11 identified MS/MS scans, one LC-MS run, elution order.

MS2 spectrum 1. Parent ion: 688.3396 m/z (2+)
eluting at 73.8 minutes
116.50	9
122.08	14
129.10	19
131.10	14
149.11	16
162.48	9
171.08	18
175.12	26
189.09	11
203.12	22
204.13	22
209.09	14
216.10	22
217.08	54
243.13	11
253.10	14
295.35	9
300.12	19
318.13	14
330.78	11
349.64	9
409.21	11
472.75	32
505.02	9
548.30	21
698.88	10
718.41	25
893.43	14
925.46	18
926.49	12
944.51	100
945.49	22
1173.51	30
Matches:
  TDTNPEGLTAATGK [90%]
PTMs: none | Protein: Uncharacterized protein (LOC112287209, A0A2K1LBN7) | Protein's organism: Physcomitrium patens
Annotation: 189.09 is a2, 204.13 is y2, 216.10 is int. TN, 217.08 is b2, 300.12 is b3-H2O, 318.13 is b3, 472.75 is y10++, 548.30 is y6, 718.41 is y8, 926.49 is y10-H2O, 944.51 is y10

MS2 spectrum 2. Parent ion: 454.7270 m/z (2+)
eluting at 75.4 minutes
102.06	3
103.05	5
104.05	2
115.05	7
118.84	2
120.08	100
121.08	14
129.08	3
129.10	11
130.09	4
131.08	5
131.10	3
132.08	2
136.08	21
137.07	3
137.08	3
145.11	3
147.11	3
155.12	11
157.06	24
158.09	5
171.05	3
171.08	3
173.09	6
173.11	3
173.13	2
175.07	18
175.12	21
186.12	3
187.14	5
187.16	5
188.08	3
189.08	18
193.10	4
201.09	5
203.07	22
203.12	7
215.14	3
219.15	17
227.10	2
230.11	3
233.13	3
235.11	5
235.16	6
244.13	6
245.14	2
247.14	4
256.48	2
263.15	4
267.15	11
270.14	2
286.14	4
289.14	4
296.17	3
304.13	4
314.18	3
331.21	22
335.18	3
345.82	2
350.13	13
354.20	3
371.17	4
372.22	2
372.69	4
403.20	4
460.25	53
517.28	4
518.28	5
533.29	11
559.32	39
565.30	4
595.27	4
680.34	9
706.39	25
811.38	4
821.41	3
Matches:
  SDFVEGVR [99%]
PTMs: none | Protein: 3-hydroxyisobutyryl-CoA hydrolase (LOC112291583, A9SE82) | Protein's organism: Physcomitrium patens
Annotation: 102.06 is imm(E), 120.08 is imm(F), 158.09 is y1-NH3, 175.07 is a2, 175.12 is y1, 203.07 is b2, 219.15 is int. FV-CO, 247.14 is int. FV, 286.14 is int. VEG, 314.18 is y3-NH3, 331.21 is y3, 350.13 is b3, 460.25 is y4, 559.32 is y5, 706.39 is y6, 821.41 is y7

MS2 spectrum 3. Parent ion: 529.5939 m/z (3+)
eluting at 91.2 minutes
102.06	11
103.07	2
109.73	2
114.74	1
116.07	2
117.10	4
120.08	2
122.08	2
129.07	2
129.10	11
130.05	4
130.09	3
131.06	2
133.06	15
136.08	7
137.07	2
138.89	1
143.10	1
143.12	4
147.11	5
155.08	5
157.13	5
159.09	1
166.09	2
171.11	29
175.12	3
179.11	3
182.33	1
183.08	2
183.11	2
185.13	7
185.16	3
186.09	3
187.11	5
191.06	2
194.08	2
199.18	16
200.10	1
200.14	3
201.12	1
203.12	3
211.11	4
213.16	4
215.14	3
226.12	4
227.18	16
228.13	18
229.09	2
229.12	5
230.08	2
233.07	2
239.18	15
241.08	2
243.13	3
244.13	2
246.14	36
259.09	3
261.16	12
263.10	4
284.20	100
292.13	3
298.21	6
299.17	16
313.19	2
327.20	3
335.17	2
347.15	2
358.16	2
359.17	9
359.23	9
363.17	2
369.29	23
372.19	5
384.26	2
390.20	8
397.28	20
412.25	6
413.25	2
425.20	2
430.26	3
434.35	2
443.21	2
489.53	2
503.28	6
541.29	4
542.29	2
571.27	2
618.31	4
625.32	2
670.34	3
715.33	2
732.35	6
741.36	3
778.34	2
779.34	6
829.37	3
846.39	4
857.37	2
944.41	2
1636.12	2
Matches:
  VQALEEANNDLENK [99%]
PTMs: none | Protein: Keratin, type I cytoskeletal 9 (KRT9, P35527) | Protein's organism: Homo sapiens
Annotation: 102.06 is imm(E), 129.10 is y1-H2O, 130.09 is y1-NH3, 147.11 is y1, 200.14 is a2, 211.11 is b2-NH3, 228.13 is b2, 244.13 is y2-NH3, 261.16 is y2, 299.17 is b3, 358.16 is y6-NH3++, 372.19 is y3-H2O, 384.26 is a4, 390.20 is y3, 412.25 is b4, 503.28 is y4, 541.29 is b5, 618.31 is y5, 670.34 is b6, 715.33 is y6-NH3, 732.35 is y6, 829.37 is y7-NH3, 846.39 is y7

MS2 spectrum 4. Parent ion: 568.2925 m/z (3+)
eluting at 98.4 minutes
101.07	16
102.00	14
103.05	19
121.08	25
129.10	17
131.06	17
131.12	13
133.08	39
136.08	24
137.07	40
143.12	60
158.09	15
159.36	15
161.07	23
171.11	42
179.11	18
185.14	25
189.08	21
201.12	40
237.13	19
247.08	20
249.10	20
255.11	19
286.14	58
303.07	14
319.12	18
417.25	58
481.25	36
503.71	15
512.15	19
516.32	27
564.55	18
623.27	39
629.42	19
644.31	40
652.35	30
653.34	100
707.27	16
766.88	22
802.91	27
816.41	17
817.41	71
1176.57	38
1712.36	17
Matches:
  VADIQDDTSEIVGGKR [90%]
PTMs: none
Annotation: 101.07 is imm(Q), 143.12 is a2, 158.09 is y1-NH3, 171.11 is b2, 286.14 is b3, 417.25 is y4, 516.32 is y5, 629.42 is y6, 644.31 is y12-NH3++, 766.88 is y14++, 1176.57 is y11

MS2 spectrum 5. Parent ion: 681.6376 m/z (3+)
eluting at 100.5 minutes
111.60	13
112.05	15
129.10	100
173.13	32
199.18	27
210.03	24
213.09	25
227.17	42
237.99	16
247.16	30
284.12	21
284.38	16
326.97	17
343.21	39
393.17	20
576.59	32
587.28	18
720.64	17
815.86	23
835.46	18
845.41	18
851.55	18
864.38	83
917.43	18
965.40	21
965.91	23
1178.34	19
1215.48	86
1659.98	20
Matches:
  ISDPDATKPDDWDEDAPR [90%]
PTMs: none | Protein: Calnexin (LOC112279926, A0A2K1KUN5) | Protein's organism: Physcomitrium patens
Annotation: 173.13 is a2, 284.12 is int. PDA, 343.21 is y3, 576.59 is y15+++, 587.28 is y5, 815.86 is y14++, 864.38 is y15++, 965.40 is y17++, 1215.48 is y10

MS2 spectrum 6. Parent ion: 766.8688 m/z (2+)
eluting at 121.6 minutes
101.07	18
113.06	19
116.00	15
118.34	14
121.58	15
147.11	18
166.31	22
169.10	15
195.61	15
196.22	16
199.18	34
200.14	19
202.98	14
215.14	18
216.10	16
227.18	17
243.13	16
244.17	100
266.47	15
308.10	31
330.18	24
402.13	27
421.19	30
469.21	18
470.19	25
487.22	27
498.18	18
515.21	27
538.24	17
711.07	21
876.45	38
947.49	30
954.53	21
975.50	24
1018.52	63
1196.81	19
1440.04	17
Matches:
  DGDNIAAGESIM[Oxidation]VPK [90%]
PTMs: oxidation on M12
Annotation: 147.11 is y1, 244.17 is y2, 402.13 is b4, 487.22 is a5, 498.18 is b5-NH3, 515.21 is b5, 876.45 is y8, 947.49 is y9, 954.53 is y10-CH4SO, 1018.52 is y10

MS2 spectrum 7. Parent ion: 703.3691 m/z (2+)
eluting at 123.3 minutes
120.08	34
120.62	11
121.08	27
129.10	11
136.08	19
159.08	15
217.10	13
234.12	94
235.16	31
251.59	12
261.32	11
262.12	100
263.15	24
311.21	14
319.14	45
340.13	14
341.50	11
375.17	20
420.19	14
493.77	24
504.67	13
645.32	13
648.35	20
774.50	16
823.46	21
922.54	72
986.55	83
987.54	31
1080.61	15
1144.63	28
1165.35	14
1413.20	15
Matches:
  NFGTPGAIIVM[Oxidation]NR [90%]
PTMs: oxidation on M11
Annotation: 120.08 is imm(F), 159.08 is int. GT, 234.12 is a2, 262.12 is b2, 319.14 is b3, 420.19 is b4, 493.77 is y9++, 648.35 is y5, 922.54 is y9-CH4SO, 986.55 is y9, 1080.61 is y11-CH4SO, 1144.63 is y11

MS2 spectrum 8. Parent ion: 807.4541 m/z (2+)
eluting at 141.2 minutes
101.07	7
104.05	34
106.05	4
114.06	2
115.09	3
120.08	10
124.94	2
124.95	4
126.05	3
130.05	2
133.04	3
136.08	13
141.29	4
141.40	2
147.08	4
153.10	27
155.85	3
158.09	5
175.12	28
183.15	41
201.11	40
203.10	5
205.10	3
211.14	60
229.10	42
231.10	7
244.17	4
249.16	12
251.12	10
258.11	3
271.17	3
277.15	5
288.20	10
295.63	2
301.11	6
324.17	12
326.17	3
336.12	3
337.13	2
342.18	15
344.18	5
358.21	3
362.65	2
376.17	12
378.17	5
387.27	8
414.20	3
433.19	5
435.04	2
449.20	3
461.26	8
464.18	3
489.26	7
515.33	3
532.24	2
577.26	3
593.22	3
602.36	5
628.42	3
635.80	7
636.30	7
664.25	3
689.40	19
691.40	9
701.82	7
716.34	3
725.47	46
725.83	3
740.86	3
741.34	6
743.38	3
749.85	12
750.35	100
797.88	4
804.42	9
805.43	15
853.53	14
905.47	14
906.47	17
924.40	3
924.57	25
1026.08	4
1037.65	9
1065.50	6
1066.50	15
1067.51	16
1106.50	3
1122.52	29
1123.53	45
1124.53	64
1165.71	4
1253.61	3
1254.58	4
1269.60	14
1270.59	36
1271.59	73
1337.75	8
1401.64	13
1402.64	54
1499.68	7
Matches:
  IYGDQLAQPGAIIVR [90%]
PTMs: none | Protein: Large ribosomal subunit protein bL27c (LOC112295195, A9RNJ1) | Protein's organism: Physcomitrium patens
Annotation: 101.07 is imm(Q), 136.08 is imm(Y), 158.09 is y1-NH3, 175.12 is y1, 249.16 is a2, 277.15 is b2, 387.27 is y3, 449.20 is b4, 577.26 is b5, 628.42 is y6, 725.47 is y7, 743.38 is b7-H2O, 853.53 is y8, 924.57 is y9, 1037.65 is y10, 1165.71 is y11, 1337.75 is y13
Looks chimeric with: LPMFGC[Carbamidomethyl]TDSSQVLR/2 at m/z 805.89, with 211.14 is b2, 288.20 is y2, 342.18 is b3, 489.26 is b4, 515.33 is y4, 602.36 is y5, 689.40 is y6, 804.42 is y7, 905.47 is y8, 1065.50 is y9, 1122.52 is y10

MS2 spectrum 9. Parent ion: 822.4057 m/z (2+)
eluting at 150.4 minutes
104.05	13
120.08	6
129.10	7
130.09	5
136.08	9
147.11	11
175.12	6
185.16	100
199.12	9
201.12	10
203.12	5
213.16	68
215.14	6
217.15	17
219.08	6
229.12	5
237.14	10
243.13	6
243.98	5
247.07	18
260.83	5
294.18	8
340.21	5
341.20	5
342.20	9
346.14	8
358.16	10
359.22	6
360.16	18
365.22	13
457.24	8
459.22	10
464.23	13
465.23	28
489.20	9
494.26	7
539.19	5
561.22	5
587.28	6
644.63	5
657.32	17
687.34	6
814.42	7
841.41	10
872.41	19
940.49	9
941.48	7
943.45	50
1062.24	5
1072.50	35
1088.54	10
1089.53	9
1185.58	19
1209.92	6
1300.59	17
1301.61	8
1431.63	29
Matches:
  LVMDLEASQYEAFK [95%]
PTMs: none | Protein: 5-methyltetrahydropteroyltriglutamate--homocysteine S-methyltransferase (LOC112277871, A9U0A5) | Protein's organism: Physcomitrium patens
Annotation: 104.05 is imm(M), 120.08 is imm(F), 129.10 is y1-H2O, 130.09 is y1-NH3, 136.08 is imm(Y), 147.11 is y1, 185.16 is a2, 201.12 is int. DL-CO, 213.16 is b2, 215.14 is int. LE-CO, 219.08 is int. MD-CO, 229.12 is int. DL, 243.13 is int. LE, 247.07 is int. MD, 294.18 is y2, 346.14 is int. VMD, 358.16 is int. DLE, 360.16 is int. MDL, 365.22 is y3, 459.22 is b4, 489.20 is int. MDLE, 494.26 is y4, 657.32 is y5, 841.41 is b8-H2O, 872.41 is y7, 943.45 is y8, 1072.50 is y9, 1185.58 is y10, 1300.59 is y11, 1431.63 is y12

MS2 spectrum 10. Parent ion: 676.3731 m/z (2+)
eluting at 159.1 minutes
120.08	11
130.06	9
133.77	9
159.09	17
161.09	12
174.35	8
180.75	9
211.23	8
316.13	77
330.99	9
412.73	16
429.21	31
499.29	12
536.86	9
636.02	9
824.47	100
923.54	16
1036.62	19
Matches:
  WEIVPVEIPGGR [90%]
PTMs: none | Protein: Acetyl-CoA C-acetyltransferase (LOC112281670, A0A7I4DJY1) | Protein's organism: Physcomitrium patens
Annotation: 159.09 is imm(W), 316.13 is b2, 412.73 is y8++, 429.21 is b3, 499.29 is y5, 824.47 is y8, 923.54 is y9, 1036.62 is y10

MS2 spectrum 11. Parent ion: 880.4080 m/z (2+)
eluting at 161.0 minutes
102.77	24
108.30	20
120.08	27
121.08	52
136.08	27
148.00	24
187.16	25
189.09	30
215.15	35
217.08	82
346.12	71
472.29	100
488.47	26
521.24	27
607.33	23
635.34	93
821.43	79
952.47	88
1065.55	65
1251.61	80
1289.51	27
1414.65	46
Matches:
  SEEYGEIMWYPSLR [99%]
PTMs: none | Protein: L-gulonolactone oxidase (LOC112280369, A0A2K1KXQ7) | Protein's organism: Physcomitrium patens
Annotation: 136.08 is imm(Y), 189.09 is a2, 217.08 is b2, 346.12 is b3, 472.29 is y4, 635.34 is y5, 821.43 is y6, 952.47 is y7, 1065.55 is y8, 1251.61 is y10

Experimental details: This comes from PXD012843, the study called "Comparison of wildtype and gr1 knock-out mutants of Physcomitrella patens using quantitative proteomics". The sample originates from Physcomitrium patens. The study asks how loss of the plastid/mitochondrial glutathione reductase GR1 affects the moss proteome and redox balance. Wild-type background (redox sensor line) and gr1 knockout protonema were metabolically labelled with 15N and mixed, under low light or after 1 h of high light, with one label swap per light condition. The sample: material: protonema; treatment: low light; mixed genotypes: wild type background (plastid roGFP2 sensor line) and gr1 knockout. Digestion: trypsin. MS instrument: Q Exactive | fragmentation: HCD.